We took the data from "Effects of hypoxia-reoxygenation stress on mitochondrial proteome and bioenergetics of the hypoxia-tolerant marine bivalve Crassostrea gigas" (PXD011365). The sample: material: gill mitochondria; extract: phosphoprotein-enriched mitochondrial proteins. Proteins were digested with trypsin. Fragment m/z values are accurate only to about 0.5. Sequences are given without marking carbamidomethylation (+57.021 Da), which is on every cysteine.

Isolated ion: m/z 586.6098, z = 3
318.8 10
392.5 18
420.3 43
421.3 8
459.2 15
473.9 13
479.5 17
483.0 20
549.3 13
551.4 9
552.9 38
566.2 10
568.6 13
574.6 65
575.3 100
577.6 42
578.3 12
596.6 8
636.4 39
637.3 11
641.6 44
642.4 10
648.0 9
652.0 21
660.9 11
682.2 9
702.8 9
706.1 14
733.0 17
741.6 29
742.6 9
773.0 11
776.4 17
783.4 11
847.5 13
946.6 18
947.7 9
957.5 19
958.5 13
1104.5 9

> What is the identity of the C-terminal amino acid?
Arginine, i.e. R.

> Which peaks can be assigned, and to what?
420.3: y4
549.3: y5
636.4: y6
318.8: y6++
783.4: y7
392.5: y7++
577.6: y10++
641.6: y11++
706.1: y12++
741.6: y13++
459.2: b4-H2O
957.5: b8-H2O
479.5: b8-H2O++
1104.5: b9-H2O
552.9: b9-H2O++
596.6: b10-H2O++
660.9: b11-H2O++
421.3: y4 isotope
637.3: y6 isotope
958.5: b8-H2O isotope

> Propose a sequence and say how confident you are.
- EFAEKPCLFSEGTSR, very high

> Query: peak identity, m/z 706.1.
Peak m/z 706.1 -> y12++: the last 12 residues (EKPCLFSEGTSR), charge 2+.

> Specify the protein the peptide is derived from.
Calpain catalytic domain-containing protein (A0A8W8M7F7), residues 87 to 101; the same sequence is also encoded elsewhere (other genes: 3).